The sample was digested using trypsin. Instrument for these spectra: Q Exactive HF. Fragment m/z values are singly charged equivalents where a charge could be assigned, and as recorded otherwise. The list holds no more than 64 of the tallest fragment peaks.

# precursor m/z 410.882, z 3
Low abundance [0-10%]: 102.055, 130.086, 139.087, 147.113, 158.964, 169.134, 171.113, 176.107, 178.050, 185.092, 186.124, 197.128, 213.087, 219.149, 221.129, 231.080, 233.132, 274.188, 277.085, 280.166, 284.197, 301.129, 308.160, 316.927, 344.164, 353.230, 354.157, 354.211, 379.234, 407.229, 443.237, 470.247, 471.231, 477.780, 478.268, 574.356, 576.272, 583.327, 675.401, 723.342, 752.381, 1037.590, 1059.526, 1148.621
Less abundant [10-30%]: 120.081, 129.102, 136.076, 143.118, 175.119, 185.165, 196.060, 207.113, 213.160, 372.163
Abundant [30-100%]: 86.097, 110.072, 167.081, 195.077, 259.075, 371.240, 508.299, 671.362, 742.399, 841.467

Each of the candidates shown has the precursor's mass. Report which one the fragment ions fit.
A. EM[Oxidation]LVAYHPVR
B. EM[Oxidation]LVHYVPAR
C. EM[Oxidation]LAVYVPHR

Option: A; peptide: EM[Oxidation]LVAYHPVR. b and y ion matches: 11 for A, 5 for B and 7 for C.

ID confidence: 0.99
Peak annotations: {"86.10": "L/I immonium", "102.06": "a1", "110.07": "H immonium", "136.08": "Y immonium", "143.12": "int. VA-CO", "169.13": "int. PV-CO", "171.11": "int. VA", "175.12": "y1", "185.17": "int. LV-CO", "186.12": "y3++", "197.13": "int. PV", "213.09": "b2-CH4SO", "213.16": "int. LV", "259.08": "b2-H2O", "274.19": "y2", "277.09": "b2", "284.20": "int. LVA", "301.13": "int. YH", "353.23": "y3-H2O", "354.21": "y3-NH3", "371.24": "y3", "471.23": "b4-H2O", "477.78": "y8++", "508.30": "y4", "671.36": "y5", "723.34": "b6", "742.40": "y6", "841.47": "y7", "1037.59": "y9-CH4SO"}